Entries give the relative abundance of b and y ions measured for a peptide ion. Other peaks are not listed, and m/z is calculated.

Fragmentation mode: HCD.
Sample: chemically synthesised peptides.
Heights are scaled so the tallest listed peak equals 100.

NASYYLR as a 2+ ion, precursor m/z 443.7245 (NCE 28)
(175.12; 9) y1
(186.09; 26) b2
(273.12; 2) b3
(288.20; 8) y2
(307.67; 3) y4^2
(451.27; 24) y3
(614.33; 33) y4
(701.36; 100) y5
(772.40; 14) y6

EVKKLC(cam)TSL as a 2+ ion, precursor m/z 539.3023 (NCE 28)
(132.10; 26) y1
(219.13; 70) y2
(229.12; 21) b2
(320.18; 23) y3
(425.25; 41) y7^2
(473.75; 65) b8^2
(474.78; 87) y8^2
(480.21; 22) y4
(593.30; 14) y5
(721.39; 62) y6
(758.42; 20) b6
(849.49; 100) y7
(859.47; 15) b7
(946.50; 20) b8

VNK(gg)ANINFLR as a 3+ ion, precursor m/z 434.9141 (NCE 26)
(175.12; 19) y1
(214.12; 10) b2
(218.14; 3) y3^2
(275.16; 4) y4^2
(288.20; 39) y2
(321.17; 5) b5^2
(435.27; 76) y3
(456.26; 5) b3
(527.29; 10) b4
(545.31; 21) y8^2
(549.31; 100) y4
(602.33; 18) y9^2
(641.34; 26) b5
(662.40; 19) y5
(754.42; 7) b6
(776.44; 13) y6
(847.48; 19) y7

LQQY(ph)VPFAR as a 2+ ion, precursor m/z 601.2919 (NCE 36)
(175.12; 21) y1
(242.15; 24) b2
(245.64; 3) y4^2
(246.16; 15) y2
(370.21; 3) b3
(393.22; 7) y3
(480.72; 1) y7^2
(490.28; 100) y4
(589.35; 21) y5
(613.24; 2) b4
(832.38; 31) y6
(960.43; 18) y7

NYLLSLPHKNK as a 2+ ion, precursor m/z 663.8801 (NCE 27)
(147.11; 5) y1
(261.16; 15) y2
(278.11; 72) b2
(389.25; 11) y3
(391.20; 100) b3
(468.78; 5) y8^2
(504.28; 16) b4
(525.33; 38) y9^2
(526.31; 5) y4
(590.83; 4) b10^2
(591.31; 13) b5
(606.86; 16) y10^2
(623.36; 84) y5
(704.40; 2) b6
(736.45; 19) y6
(823.48; 86) y7
(936.56; 94) y8
(938.51; 5) b8
(1049.65; 62) y9
(1066.60; 12) b9
(1180.65; 3) b10

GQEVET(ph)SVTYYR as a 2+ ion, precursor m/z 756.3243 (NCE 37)
(175.12; 52) y1
(186.09; 100) b2
(315.13; 61) b3
(338.18; 23) y2
(501.25; 28) y3
(602.29; 59) y4
(701.36; 19) y5
(788.39; 58) y6

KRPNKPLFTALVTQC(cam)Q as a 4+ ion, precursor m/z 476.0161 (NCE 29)
(147.08; 37) y1
(285.20; 5) b2
(307.11; 40) y2
(385.23; 4) b10^3
(417.77; 3) b7^2
(422.93; 7) b11^3
(435.17; 4) y3
(455.95; 1) b12^3
(489.63; 9) b13^3
(491.30; 4) b8^2
(532.32; 2) b14^3
(536.21; 9) y4
(541.83; 6) b9^2
(577.35; 65) b10^2
(585.66; 4) b15^3
(624.39; 3) b5
(633.89; 100) b11^2
(635.28; 5) y5
(683.42; 55) b12^2
(733.95; 14) b13^2
(797.98; 8) b14^2
(981.60; 1) b8

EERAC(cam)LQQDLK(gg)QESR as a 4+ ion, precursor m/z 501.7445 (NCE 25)
(175.12; 7) y1
(259.09; 2) b2
(260.13; 7) y4^2
(262.15; 33) y2
(323.63; 9) b5^2
(373.19; 9) y8^3
(380.18; 5) b6^2
(381.20; 26) y5^2
(391.19; 52) y3
(415.88; 3) y9^3
(437.74; 24) y6^2
(444.21; 11) b7^2
(453.57; 3) y10^3
(495.25; 43) y7^2
(508.23; 3) b8^2
(519.25; 100) y4
(559.28; 53) y8^2
(565.75; 10) b9^2
(582.63; 5) y13^3
(623.31; 29) y9^2
(625.64; 5) y14^3
(646.26; 21) b5
(679.85; 21) y10^2
(743.36; 8) b11^2
(759.35; 18) b6
(759.87; 3) y11^2
(761.39; 28) y5
(874.47; 6) y6
(887.40; 10) b7
(989.50; 6) y7

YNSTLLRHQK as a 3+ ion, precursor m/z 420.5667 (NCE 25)
(147.11; 6) y1
(275.17; 4) y2
(278.11; 16) b2
(341.21; 3) y5^2
(397.75; 10) y6^2
(412.23; 3) y3
(448.28; 13) y7^2
(491.79; 100) y8^2
(548.81; 94) y9^2
(568.33; 3) y4
(681.42; 4) y5
(794.50; 3) y6
(895.55; 1) y7